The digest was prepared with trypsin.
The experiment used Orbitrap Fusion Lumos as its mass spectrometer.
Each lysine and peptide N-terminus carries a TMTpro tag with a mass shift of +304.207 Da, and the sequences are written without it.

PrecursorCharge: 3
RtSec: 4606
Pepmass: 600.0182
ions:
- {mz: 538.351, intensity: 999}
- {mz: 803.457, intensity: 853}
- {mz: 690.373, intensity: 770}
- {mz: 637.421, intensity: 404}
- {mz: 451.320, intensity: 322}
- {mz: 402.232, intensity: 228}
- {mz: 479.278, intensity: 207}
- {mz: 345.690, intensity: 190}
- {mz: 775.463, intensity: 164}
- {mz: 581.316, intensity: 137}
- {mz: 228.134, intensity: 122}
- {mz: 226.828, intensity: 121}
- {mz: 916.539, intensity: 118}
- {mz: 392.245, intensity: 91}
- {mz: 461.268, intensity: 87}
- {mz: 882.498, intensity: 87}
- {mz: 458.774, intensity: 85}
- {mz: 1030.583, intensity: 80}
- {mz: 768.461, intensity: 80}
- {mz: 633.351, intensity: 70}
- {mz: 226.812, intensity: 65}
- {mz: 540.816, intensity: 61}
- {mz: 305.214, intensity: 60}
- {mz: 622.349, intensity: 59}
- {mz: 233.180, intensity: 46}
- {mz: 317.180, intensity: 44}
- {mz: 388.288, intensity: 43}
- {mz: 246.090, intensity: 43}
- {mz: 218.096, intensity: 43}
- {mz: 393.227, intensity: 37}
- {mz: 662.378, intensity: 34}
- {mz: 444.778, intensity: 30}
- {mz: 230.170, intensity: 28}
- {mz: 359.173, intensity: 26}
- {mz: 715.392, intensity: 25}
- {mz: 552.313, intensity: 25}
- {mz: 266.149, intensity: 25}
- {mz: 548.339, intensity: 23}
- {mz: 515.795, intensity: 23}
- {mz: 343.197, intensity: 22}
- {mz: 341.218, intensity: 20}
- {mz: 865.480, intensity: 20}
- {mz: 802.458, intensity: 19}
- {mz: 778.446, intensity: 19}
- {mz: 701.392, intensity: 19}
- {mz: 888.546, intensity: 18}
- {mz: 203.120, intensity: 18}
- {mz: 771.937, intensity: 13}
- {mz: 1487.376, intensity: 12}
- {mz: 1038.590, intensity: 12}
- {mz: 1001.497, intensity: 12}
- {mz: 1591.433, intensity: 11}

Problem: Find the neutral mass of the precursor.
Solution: Applying (m/z − 1.00728) × 3 yields 1797.033 Da.

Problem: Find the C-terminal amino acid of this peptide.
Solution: K (lysine).

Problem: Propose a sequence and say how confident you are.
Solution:
#1 SSPGGLLNMVSK (confident)

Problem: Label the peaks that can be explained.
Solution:
| m/z | ion |
|---|---|
| 218.10 | NM-CO internal |
| 228.13 | LN internal |
| 246.09 | NM internal |
| 305.21 | intact tag |
| 341.22 | LLN internal |
| 359.17 | LNM internal |
| 392.25 | b1 |
| 451.32 | y1 |
| 461.27 | b2-H2O |
| 479.28 | b2 |
| 538.35 | y2 |
| 548.34 | a3 |
| 552.31 | PGGLLN internal |
| 633.35 | b4 |
| 637.42 | y3 |
| 662.38 | a5 |
| 690.37 | b5 |
| 768.46 | y4 |
| 775.46 | a6 |
| 803.46 | b6 |
| 865.48 | y5-NH3 |
| 882.50 | y5 |
| 888.55 | a7 |
| 916.54 | b7 |
| 1030.58 | b8 |